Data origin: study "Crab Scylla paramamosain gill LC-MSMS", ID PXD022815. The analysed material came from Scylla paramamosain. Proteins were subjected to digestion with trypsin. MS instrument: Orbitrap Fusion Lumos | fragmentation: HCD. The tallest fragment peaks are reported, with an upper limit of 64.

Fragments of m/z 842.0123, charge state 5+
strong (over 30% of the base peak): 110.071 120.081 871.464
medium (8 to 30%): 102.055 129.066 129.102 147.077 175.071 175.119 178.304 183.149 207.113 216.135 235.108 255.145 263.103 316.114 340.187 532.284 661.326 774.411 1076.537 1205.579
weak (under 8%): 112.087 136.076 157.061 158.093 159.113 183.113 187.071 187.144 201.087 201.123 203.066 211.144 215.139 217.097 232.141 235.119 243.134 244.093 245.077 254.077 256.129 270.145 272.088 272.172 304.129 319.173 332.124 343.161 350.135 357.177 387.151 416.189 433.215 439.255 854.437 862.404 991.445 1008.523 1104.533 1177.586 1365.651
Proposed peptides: {"SSFDSSVTIQDRVSFEELISKADEAVENNHPLEVNSGR": "strong, 90%"}
Modified residues: none | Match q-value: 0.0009 | Measured neutral mass: 4205.025 Da
Annotation: 102.06 immonium E | 110.07 immonium H | 112.09 immonium R-NH3 | 120.08 immonium F | 147.08 a2 | 157.06 b2-H2O | 158.09 y1-NH3 | 175.07 b2 | 175.12 y1 | 183.11 int VT-H2O | 183.15 int PL-CO | 187.07 int AD | 187.14 int TI-CO | 201.09 int EA | 201.12 int VT | 203.07 int DS | 207.11 int SF-CO | 211.14 int PL | 215.14 int TI | 216.14 int SK | 217.10 int SF-H2O | 232.14 y2 | 235.11 int SF | 235.12 int HP | 243.13 int EL | 244.09 int QD | 245.08 int DE | 263.10 int FD | 304.13 b3-H2O | 316.11 int ADE | 319.17 y3 | 332.12 int SFD-H2O | 340.19 int PLE | 343.16 int VEN | 350.14 int SFD | 357.18 int IQD | 387.15 int ADEA | 416.19 y4-NH3 | 433.22 y4 | 439.26 int PLEV | 532.28 y5 | 661.33 y6 | 774.41 y7 | 854.44 y8-NH3 | 871.46 y8 | 1008.52 y9 | 1365.65 y12